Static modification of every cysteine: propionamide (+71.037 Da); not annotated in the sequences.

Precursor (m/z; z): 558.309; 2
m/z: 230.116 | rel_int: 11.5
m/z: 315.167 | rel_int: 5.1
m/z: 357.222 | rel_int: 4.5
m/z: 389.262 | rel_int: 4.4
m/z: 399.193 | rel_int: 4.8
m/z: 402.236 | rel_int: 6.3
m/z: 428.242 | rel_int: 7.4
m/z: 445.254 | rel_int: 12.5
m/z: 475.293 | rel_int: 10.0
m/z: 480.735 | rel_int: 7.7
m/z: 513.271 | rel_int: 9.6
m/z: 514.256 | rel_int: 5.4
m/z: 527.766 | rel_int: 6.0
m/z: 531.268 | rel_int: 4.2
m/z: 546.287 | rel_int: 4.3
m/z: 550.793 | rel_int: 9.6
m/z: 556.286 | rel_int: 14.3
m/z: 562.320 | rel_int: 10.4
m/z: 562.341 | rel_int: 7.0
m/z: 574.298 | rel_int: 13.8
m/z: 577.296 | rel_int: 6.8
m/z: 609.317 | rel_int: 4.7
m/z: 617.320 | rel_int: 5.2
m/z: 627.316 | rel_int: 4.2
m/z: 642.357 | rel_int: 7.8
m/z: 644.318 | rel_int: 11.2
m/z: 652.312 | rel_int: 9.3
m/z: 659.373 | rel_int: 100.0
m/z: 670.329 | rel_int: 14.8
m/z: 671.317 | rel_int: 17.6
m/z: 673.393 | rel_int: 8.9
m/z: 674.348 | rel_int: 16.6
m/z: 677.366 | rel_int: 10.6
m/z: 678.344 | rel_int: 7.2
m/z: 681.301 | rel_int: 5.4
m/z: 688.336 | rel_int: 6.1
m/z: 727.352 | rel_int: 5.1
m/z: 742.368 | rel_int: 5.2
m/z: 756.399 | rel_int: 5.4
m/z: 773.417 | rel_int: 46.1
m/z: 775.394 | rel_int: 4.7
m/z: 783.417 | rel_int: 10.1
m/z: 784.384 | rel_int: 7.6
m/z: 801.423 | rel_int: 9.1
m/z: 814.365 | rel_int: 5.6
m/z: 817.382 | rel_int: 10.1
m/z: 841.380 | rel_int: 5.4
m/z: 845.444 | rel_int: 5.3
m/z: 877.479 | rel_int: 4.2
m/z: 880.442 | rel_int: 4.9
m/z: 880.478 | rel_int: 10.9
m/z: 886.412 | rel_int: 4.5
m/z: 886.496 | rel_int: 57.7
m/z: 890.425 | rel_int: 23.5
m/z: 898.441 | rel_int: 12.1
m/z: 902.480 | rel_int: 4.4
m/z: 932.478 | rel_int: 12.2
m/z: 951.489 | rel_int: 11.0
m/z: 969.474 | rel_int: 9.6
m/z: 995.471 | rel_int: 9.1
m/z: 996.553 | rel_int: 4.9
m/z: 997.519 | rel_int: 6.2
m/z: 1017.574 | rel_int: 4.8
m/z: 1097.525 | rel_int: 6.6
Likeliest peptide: TQLNPSSLQK
ID confidence: high
Alternatives: none found
PTMs: none
Chemical formula: C47H82N14O17
Calculated monoisotopic mass: 1114.5982 Da
Explained intensity: 40%
Cleavages seen: 5 of 9
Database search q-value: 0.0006
Protein match: MAP/microtubule affinity-regulating kinase 4 (MARK4, Q96L34)
Location: 93-102
Species: Homo sapiens
Neutral mass: 1114.603 Da
Stretches of unproven order: T1-Q2, S7-K10
Labelled peaks: y4 (475.293) | y5 (562.320) | y6 (659.373) | y7 (773.417) | y8 (886.496) | b2 (230.116) | y6-NH3 (642.357) | y7-NH3 (756.399) | y9-H2O (996.553) | y9-NH3 (997.519) | b9-H2O (951.489) | int. PSSLQ (513.271)

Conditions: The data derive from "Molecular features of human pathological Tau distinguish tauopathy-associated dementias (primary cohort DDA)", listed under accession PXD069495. Material from Homo sapiens was analysed. Experimental condition: material: cerebral cortex; clinical group: chronic traumatic encephalopathy; extract: sarkosyl-insoluble fraction. Proteolytic enzyme: trypsin. For these measurements the instrument was timsTOF Pro.